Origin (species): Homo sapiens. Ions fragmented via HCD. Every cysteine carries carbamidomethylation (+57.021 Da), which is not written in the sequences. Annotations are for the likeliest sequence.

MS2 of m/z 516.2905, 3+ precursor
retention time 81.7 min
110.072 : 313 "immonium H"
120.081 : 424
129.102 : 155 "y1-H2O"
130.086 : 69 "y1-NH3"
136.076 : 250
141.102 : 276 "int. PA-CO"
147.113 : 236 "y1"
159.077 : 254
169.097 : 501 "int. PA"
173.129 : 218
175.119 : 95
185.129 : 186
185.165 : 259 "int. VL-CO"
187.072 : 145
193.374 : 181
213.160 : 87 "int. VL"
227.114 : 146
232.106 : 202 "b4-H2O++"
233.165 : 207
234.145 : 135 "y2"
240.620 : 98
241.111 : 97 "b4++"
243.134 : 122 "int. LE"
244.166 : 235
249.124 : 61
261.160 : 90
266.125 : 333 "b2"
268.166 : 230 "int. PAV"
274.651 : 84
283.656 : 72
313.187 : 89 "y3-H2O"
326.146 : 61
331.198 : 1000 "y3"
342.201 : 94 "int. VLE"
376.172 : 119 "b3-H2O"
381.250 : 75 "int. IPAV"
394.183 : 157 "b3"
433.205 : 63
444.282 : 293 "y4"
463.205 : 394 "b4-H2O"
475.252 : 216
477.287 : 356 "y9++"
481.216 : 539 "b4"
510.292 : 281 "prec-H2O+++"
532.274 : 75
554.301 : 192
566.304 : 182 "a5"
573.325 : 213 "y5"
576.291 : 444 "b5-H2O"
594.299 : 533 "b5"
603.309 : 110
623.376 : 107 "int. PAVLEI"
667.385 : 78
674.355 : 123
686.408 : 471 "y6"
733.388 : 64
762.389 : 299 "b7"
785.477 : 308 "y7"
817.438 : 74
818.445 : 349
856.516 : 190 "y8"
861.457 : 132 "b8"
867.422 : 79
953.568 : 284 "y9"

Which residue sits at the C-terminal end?
Residue: lysine (K).

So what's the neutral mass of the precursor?
Subtract 1.00728 from the m/z and multiply the result by 3: 1545.850 Da.

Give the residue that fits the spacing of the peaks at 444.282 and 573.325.
Spacing 129.043 -> glutamate (E), residue mass 129.043.

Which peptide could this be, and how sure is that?
HQQSIPAVLEIPSK
How sure: 0.99

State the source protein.
V-type proton ATPase subunit F (ATP6V1F, Q16864), residues 81 to 94.

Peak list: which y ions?
y1, y2, y3, y4, y5, y6, y7, y8 and y9.

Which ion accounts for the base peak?
At m/z 331.198: y3, corresponding to the last 3 residues (PSK), charge 1+.

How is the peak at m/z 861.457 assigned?
m/z 861.457 corresponds to b8, i.e. the first 8 residues (HQQSIPAV), charge 1+.